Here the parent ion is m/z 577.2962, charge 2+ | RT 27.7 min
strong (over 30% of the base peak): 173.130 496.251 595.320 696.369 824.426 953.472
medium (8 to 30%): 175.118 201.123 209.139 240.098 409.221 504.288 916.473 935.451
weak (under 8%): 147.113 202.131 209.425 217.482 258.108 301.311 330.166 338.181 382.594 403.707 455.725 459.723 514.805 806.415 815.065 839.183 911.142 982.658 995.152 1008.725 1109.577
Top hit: SIEQTVSAYR, 99%
Mass error: +0.3 ppm
Backbone bonds with an ion: 8 of 9
Order taken from the database: S1-I2
Peak labels: 173.130 is a2, 175.118 is y1, 201.123 is b2, 240.098 is int. EQ-H2O, 258.108 is int. EQ, 330.166 is b3, 338.181 is y2, 403.707 is y7-H2O²⁺, 409.221 is y3, 496.251 is y4, 595.320 is y5, 696.369 is y6, 806.415 is y7-H2O, 824.426 is y7, 935.451 is y8-H2O, 953.472 is y8

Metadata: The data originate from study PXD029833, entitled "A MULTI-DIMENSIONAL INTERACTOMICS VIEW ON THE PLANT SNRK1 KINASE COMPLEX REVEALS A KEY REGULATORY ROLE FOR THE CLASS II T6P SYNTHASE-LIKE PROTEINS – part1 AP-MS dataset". This one is from Arabidopsis thaliana. The proteins underwent trypsin digestion.